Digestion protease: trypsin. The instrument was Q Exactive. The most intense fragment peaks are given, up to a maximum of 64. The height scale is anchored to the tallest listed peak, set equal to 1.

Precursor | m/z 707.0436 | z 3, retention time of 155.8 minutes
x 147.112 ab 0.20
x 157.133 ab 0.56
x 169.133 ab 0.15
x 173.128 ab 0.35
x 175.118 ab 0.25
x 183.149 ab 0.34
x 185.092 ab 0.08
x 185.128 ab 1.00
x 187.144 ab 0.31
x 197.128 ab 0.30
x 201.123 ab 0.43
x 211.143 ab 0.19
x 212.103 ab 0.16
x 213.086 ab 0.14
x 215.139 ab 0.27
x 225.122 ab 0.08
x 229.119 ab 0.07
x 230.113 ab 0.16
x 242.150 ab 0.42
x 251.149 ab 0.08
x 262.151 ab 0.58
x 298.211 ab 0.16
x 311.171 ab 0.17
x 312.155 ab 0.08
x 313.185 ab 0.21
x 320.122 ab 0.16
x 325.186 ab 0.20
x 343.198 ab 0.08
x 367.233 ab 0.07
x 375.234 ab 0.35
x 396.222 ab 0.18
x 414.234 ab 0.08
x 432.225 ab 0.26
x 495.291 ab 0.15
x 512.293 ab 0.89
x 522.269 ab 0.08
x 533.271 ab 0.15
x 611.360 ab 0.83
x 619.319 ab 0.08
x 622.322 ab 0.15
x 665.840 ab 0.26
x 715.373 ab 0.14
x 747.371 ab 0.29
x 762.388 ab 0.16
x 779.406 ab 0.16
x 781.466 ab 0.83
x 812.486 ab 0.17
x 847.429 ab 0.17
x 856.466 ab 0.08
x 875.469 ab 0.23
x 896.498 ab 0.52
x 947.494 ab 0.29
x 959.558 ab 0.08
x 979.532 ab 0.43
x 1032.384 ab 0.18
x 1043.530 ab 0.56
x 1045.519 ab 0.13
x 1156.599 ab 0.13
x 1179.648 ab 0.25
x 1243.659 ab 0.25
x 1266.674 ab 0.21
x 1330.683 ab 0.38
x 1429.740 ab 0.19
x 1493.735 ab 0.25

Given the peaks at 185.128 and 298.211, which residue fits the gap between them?
The observed gap, 113.083, agrees with the residue mass of leucine or isoleucine (L/I), 113.084.

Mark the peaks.
185.128 -> b2; 512.293 -> y4; 611.360 -> y5; 781.466 -> y7; 262.151 -> y2; 1043.530 -> y9; 157.133 -> a2; 896.498 -> y8; 201.123 -> int. TV; 979.532 -> y9-64; 242.150 -> int. IQ; 1330.683 -> y12; 173.128 -> int. TV-28; 375.234 -> y3; 747.371 -> y13^2+; 665.840 -> y12^2+; 1179.648 -> y11-64; 175.118 -> y1; 1493.735 -> y13; 313.185 -> int. AIQ; 1266.674 -> y12-64; 325.186 -> int. IQT-18; 1429.740 -> y13-64; 847.429 -> y15^2+; 230.113 -> int. QT; 212.103 -> int. QT-18; 298.211 -> b3; 622.322 -> y11^2+; 715.373 -> y13-64^2+; 522.269 -> y9^2+; 414.234 -> int. AIQT; 343.198 -> int. IQT; 251.149 -> int. HI

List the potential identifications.
IAIQTVYSSIM[Oxidation]DGIVHISR
Probability: 99%